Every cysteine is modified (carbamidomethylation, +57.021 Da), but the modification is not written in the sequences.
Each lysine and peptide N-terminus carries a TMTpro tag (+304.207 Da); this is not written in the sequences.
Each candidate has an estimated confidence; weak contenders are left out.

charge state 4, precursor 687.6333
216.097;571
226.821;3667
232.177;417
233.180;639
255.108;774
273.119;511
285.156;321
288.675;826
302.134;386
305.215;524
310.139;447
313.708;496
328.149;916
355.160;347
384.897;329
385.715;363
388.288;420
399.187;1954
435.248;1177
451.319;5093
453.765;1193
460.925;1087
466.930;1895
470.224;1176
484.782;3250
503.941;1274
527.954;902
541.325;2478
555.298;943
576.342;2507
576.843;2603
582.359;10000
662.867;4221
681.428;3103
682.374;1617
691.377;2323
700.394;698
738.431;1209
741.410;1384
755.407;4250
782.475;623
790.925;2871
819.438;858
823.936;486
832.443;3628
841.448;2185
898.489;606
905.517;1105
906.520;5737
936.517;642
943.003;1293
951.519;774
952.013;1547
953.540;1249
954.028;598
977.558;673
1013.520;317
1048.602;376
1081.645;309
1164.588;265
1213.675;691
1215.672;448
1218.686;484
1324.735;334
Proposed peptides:
- RN(+0.98)GHVVIAGDGQATLGNTVMK | 99%
Formula: C105[13C]14H201N31[15N]4O36S
Mass error: -0.2 ppm
Explained intensity: 62%
Measured neutral mass: 2746.504 Da
Order taken from the database: R1-N2, G3-H4, G9-D10, G16-N17
Labelled peaks:
216.097 → int. NT
255.108 → int. GNT-18
273.119 → int. GNT
285.156 → int. LGN
288.675 → b2^2
305.215 → whole tag
384.897 → b8^3
385.715 → b4^2
435.248 → b5^2
451.319 → y1
484.782 → b6^2
503.941 → b12^3
541.325 → b7^2
576.342 → b2
576.843 → b8^2
582.359 → y2
662.867 → b10^2
681.428 → y3
682.374 → b11-18^2
691.377 → b11^2
755.407 → b12^2
782.475 → y4
790.925 → b13^2
832.443 → b14-18^2
841.448 → b14^2
936.517 → y6-17
953.540 → y6
1081.645 → b7
1324.735 → b10

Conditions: Digestion protease: trypsin. The peptides were measured on Orbitrap Fusion Lumos.